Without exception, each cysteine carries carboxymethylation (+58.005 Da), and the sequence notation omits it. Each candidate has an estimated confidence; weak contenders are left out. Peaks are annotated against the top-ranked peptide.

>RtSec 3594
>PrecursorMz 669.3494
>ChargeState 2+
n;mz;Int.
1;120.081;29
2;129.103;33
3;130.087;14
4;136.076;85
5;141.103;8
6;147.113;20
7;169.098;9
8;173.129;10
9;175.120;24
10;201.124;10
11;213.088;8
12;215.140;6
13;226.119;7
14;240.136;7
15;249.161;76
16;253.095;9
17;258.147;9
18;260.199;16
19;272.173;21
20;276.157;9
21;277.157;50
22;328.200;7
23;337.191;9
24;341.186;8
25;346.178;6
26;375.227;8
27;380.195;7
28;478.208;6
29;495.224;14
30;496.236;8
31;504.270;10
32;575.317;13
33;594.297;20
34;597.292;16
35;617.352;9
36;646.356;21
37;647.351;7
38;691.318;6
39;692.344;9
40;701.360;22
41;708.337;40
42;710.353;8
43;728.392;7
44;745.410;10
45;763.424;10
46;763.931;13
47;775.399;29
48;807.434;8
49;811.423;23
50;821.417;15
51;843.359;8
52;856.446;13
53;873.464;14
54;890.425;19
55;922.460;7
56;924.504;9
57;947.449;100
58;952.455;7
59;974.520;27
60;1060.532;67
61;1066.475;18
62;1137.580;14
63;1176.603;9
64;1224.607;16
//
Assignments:
147.113,y1 +K
260.199,y2 +L
375.227,y3 +D
504.270,y4 +E
617.352,y5 +L
745.410,y6 +Q
873.464,y7 +Q
974.520,y8 +T
1137.580,y9 +Y
1224.607,y10 +S
201.124,b2 +LS
129.103,y1-H2O
130.087,y1-NH3
728.392,y6-NH3
856.446,y7-NH3
346.178,b3-H2O
173.129,a2
136.076,Imm-Y
Proposed sequence: LSYTQQLEDLK
Probability: 0.99
Could also be: none found
Modifications: none
Chemical formula: C59H96N14O21
Calculated mass: 1336.6874 Da
Precursor error: -2.4 ppm
Explained intensity: 28%
Backbone bonds with an ion: 10 of 10
Neutral mass: 1336.684 Da

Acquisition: Organism: Sus scrofa. The sample: material: vocal fold; treatment: decellularized. Proteins were subjected to digestion with trypsin. Spectra from Orbitrap Fusion.